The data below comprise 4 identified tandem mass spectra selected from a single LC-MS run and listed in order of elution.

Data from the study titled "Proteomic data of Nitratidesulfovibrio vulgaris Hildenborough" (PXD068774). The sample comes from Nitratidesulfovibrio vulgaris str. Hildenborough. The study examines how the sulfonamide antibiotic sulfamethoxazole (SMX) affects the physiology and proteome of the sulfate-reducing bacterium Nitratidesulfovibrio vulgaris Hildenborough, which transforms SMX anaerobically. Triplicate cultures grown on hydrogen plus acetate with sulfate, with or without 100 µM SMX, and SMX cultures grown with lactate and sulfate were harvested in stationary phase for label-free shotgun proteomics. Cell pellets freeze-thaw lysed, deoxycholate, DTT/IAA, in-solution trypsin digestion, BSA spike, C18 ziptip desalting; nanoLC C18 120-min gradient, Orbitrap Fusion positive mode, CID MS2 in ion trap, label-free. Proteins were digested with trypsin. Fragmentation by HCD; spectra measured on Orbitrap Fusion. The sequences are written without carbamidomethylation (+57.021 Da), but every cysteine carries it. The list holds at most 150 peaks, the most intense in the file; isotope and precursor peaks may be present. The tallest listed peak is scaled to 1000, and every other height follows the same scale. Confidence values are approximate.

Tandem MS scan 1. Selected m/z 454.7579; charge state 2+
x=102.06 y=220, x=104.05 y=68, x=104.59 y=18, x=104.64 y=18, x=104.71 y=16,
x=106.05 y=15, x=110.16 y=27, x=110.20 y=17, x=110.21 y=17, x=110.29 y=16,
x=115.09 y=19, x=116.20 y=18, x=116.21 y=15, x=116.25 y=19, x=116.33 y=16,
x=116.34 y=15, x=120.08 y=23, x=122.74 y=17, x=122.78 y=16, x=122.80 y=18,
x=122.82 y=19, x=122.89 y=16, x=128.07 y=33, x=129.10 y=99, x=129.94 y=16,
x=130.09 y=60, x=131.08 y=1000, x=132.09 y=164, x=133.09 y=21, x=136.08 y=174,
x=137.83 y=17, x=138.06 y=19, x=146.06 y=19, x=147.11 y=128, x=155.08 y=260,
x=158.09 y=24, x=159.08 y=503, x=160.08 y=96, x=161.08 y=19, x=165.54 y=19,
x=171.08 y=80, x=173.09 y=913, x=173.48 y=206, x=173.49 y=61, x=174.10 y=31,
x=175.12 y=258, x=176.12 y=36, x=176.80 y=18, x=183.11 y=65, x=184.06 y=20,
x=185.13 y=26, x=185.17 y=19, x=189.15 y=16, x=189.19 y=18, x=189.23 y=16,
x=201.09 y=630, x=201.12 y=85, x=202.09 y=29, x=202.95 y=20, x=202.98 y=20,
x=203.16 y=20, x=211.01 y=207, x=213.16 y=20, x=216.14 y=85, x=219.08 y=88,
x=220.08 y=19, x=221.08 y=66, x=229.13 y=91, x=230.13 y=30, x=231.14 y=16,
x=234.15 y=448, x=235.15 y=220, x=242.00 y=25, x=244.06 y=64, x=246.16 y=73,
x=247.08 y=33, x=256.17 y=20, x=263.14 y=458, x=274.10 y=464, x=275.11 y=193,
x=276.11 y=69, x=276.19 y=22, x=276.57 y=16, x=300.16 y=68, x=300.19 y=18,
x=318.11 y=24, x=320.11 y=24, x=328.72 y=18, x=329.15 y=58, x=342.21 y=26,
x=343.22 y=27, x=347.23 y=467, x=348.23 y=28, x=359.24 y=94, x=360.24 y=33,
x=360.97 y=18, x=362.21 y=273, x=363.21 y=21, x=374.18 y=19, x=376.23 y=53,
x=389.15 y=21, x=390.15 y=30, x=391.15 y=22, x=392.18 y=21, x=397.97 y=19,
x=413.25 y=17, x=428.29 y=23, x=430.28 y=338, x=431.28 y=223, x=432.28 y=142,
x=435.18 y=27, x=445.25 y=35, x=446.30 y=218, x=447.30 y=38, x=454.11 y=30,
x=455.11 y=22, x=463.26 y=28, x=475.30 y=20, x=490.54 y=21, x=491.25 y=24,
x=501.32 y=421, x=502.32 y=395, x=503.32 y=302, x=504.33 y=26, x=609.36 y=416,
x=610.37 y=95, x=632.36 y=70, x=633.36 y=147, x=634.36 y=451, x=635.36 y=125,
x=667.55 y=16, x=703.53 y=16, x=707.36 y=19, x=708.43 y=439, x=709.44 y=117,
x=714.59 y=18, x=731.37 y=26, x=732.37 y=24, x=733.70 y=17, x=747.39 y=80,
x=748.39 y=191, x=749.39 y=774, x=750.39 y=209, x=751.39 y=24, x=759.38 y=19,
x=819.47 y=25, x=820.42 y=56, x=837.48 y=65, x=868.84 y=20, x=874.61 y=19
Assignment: AEVYVLSK [0.99]
Backbone bonds with an ion: 7 of 7; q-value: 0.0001
Marked peaks: immonium E = 102.06, y1-H2O = 129.10, y1-NH3 = 130.09, immonium Y = 136.08, y1 = 147.11, a2 = 173.09, a2 iso1 = 174.10, b2 = 201.09, b2 iso1 = 202.09, y2-H2O = 216.14, y2 = 234.15, b3 = 300.16, VLS internal = 300.19, y3 = 347.23, y3 iso1 = 348.23, VYV internal = 362.21, VYV internal iso1 = 363.21, EVY-H2O internal = 374.18, YVL internal = 376.23, EVY internal = 392.18, y4-H2O = 428.29, y4 = 446.30, y4 iso1 = 447.30, YVLS internal = 463.26, VYVL internal = 475.30, EVYV internal = 491.25, y5 = 609.36, y5 iso1 = 610.37, y6 = 708.43, y6 iso1 = 709.44, y7-H2O = 819.47, y7 = 837.48
Further peaks fit a co-eluting peptide: SADMAALAR (2+), giving b2 = 159.08, y1 = 175.12, y2 = 246.16, b3 = 274.10, y3 = 359.24, y4 = 430.28, y5 = 501.32, y6 = 632.36, y7 = 747.39

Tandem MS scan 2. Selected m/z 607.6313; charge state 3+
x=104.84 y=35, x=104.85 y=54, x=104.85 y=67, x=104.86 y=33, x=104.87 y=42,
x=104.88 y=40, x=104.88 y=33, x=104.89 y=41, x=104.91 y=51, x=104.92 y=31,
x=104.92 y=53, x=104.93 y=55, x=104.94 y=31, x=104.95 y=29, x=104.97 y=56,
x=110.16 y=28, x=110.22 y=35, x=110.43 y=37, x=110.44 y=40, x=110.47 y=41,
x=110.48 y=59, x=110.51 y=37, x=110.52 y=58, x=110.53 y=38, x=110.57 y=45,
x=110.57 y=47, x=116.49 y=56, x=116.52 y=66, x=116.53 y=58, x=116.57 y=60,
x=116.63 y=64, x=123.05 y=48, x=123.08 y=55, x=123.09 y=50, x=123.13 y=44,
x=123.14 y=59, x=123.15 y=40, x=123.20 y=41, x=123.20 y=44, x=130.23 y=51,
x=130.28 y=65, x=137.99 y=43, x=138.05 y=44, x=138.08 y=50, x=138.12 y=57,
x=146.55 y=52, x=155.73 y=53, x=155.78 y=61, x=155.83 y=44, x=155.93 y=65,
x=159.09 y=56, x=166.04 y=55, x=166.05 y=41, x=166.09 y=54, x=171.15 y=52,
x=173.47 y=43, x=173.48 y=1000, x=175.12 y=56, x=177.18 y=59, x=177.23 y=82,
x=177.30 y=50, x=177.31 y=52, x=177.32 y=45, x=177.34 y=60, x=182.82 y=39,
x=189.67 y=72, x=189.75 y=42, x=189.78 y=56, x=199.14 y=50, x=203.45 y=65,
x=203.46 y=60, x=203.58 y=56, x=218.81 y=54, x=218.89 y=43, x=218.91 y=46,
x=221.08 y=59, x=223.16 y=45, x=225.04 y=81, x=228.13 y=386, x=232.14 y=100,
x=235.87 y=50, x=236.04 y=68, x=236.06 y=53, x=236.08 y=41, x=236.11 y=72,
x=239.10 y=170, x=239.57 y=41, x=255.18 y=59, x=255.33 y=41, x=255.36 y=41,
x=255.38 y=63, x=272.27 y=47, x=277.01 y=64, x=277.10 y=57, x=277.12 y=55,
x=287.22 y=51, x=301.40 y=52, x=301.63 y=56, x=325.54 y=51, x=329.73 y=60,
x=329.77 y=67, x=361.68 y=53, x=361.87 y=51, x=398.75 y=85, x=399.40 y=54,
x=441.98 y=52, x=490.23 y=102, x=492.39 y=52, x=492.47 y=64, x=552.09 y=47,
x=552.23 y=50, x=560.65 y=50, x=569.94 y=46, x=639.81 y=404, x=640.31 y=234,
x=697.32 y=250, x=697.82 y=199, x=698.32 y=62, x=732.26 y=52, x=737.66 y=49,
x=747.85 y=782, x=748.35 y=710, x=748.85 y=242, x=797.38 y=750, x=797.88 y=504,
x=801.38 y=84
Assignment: AGVVTDSSFRPVDEEGR [0.99]
Backbone bonds with an ion: 8 of 16; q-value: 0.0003
Marked peaks: y2 2+ = 116.57, y1 = 175.12, b3 = 228.13, y2 = 232.14, y4 = 490.23, y11 2+ = 639.81, y11 2+ iso1 = 640.31, y12 2+ = 697.32, y12 2+ iso1 = 697.82, y12 2+ iso2 = 698.32, y13 2+ = 747.85, y13 2+ iso1 = 748.35, y13 2+ iso2 = 748.85, y14 2+ = 797.38, y14 2+ iso1 = 797.88, y7 = 801.38

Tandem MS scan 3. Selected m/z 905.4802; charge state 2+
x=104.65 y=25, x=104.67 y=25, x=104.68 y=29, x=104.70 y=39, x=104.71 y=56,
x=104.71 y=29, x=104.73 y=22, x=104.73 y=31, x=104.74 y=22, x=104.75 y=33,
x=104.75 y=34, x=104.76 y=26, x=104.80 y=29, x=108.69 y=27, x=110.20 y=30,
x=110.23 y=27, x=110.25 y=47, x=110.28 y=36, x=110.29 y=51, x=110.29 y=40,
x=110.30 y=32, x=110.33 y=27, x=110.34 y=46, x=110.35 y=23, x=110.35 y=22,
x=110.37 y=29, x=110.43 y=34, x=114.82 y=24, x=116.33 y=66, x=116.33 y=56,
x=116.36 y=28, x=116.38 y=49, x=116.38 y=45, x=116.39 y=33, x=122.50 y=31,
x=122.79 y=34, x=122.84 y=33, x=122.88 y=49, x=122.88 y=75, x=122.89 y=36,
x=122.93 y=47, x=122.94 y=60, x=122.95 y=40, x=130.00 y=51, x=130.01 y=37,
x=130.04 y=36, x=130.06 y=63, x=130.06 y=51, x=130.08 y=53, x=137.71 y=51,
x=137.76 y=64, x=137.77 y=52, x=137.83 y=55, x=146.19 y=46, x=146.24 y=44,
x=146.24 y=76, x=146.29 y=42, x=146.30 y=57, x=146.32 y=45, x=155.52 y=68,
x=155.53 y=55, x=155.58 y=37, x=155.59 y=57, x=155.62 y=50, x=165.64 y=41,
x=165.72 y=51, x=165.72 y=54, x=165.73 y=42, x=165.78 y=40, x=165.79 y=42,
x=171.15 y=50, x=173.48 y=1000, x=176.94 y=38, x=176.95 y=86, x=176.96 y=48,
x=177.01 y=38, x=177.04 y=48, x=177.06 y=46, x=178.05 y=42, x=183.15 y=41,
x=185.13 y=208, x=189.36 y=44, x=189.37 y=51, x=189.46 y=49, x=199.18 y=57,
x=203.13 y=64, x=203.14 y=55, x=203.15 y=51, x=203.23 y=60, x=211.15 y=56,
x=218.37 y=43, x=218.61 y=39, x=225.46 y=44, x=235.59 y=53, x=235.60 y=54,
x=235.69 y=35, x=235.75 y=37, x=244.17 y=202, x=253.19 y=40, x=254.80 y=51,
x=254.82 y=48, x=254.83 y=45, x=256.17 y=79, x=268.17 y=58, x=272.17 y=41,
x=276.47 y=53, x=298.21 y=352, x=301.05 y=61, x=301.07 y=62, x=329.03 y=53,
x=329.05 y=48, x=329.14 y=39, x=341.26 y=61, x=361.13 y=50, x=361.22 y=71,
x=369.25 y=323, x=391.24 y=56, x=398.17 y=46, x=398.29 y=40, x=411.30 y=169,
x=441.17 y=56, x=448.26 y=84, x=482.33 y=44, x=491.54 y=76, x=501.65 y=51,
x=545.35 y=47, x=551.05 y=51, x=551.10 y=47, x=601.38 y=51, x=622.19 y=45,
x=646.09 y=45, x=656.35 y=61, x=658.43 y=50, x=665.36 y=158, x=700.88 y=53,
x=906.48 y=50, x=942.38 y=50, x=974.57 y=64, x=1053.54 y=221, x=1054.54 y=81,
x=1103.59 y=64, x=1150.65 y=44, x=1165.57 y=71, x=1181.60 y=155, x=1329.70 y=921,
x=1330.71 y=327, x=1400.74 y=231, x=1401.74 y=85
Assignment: VVGPLYQGQSYGIGFPK [0.90]
Backbone bonds with an ion: 6 of 16; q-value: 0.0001
Marked peaks: a2 = 171.15, y2 = 244.17, b3 = 256.17, y3 = 391.24, y4 = 448.26, y10 = 1053.54, y10 iso1 = 1054.54, y11 = 1181.60
Further peaks fit a co-eluting peptide: ALIIAPEENTTLALSVR (2+), giving b2 = 185.13, b3 = 298.21, y3 = 361.22, b4 = 411.30, b5 = 482.33, y9 = 974.57, y12 = 1329.70, y13 = 1400.74

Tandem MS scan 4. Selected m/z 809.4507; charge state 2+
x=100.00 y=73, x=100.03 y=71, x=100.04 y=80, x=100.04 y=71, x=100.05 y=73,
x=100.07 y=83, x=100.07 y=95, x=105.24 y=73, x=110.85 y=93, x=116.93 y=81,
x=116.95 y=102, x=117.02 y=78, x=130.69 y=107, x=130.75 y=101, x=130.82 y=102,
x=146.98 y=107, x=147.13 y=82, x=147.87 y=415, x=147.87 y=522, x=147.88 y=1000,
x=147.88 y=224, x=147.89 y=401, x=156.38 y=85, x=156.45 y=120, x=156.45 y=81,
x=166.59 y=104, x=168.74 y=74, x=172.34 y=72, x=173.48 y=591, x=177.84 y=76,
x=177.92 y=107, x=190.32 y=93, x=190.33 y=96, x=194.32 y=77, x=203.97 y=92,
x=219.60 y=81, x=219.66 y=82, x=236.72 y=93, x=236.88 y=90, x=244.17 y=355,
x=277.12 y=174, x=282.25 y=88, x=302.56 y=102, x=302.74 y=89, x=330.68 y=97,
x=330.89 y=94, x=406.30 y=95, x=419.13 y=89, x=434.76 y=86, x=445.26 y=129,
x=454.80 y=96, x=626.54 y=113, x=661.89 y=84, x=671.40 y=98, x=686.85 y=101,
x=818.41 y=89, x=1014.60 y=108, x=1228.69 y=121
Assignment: EFIDVMSKPLTLPK [0.90]
Backbone bonds with an ion: 4 of 13; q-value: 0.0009
Marked peaks: y2 = 244.17, b2 = 277.12, y12 2+ = 671.40, y9 = 1014.60, y11 = 1228.69